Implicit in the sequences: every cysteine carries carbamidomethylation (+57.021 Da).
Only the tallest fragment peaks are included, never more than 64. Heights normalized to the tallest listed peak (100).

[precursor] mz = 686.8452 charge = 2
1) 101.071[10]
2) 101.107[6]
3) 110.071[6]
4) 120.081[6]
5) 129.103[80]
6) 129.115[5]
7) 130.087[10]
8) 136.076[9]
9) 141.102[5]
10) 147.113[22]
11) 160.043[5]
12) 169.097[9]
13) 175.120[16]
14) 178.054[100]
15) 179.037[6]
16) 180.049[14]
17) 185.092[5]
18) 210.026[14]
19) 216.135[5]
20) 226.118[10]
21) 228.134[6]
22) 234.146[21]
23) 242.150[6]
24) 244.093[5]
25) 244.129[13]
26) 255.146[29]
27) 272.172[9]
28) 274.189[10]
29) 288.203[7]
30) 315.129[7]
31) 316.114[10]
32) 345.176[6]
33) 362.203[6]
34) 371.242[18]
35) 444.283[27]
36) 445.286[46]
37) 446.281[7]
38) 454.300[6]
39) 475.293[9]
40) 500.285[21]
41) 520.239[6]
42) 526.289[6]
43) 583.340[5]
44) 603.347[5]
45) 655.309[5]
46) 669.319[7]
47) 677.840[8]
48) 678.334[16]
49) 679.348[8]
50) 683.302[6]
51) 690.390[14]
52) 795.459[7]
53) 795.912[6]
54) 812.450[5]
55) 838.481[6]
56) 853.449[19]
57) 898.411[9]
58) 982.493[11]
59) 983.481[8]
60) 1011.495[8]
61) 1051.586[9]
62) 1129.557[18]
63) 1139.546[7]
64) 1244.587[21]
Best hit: KDFEYSQLQSK (99%)
PTMs: none
Theoretical neutral mass: 1371.6670 Da
Precursor mass error: +6.4 ppm
Protein: Myosin-3 (Myh3, P13541)
Residues: 1084-1094
Stretches of unproven order: none
Annotation: [(101.071, "immonium Q"), (101.107, "a1"), (120.081, "immonium F"), (129.103, "y1-H2O"), (130.087, "y1-NH3"), (136.076, "immonium Y"), (147.113, "y1"), (216.135, "a2"), (226.118, "b2-H2O"), (234.146, "y2"), (244.129, "b2"), (345.176, "y3-NH3"), (362.203, "y3"), (475.293, "y4"), (520.239, "b4"), (603.347, "y5"), (655.309, "a5"), (677.840, "precursor-H2O²⁺"), (678.334, "precursor-NH3²⁺"), (683.302, "b5"), (690.390, "y6"), (853.449, "y7"), (898.411, "b7"), (982.493, "y8"), (1011.495, "b8"), (1129.557, "y9"), (1139.546, "b9"), (1244.587, "y10")]

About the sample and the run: Sampled organism(s): Mus musculus. Sample details: strain: C2C12; material: cells; treatment: lactate; dose: 50 mM; extract: anti-lactyl-lysine immunoprecipitation. The digest was prepared with trypsin. The fragmentation method was HCD, and the measurements were made on Orbitrap Exploris 480.